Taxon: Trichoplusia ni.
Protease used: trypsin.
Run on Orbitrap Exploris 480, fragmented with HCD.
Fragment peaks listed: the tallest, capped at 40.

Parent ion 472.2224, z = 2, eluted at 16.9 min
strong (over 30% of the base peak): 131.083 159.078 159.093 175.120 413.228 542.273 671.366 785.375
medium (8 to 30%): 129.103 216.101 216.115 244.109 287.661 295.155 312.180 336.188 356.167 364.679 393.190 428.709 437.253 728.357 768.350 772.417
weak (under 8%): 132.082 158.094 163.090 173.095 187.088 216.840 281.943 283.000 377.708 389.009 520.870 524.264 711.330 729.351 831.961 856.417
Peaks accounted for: 175.120 [y1] | 312.180 [y2] | 413.228 [y3] | 542.273 [y4] | 728.357 [y5] | 364.679 [y5^2] | 785.375 [y6] | 393.190 [y6^2] | 856.417 [y7] | 428.709 [y7^2] | 159.078 [b2] | 216.101 [b3] | 158.094 [y1-17] | 295.155 [y2-17] | 524.264 [y4-18] | 711.330 [y5-17] | 356.167 [y5-17^2] | 768.350 [y6-17] | 131.083 [a2] | 216.115 [internal GW-28] | 244.109 [internal GW] | 159.093 [imm W]
Putative peptide: SAGWETHR
Conf.: 99%
Modifications: none | Theoretical neutral mass: 942.4308 Da | Mass error: -0.6 ppm | Matched intensity: 80% | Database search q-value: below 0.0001 | Order not shown by the fragments: none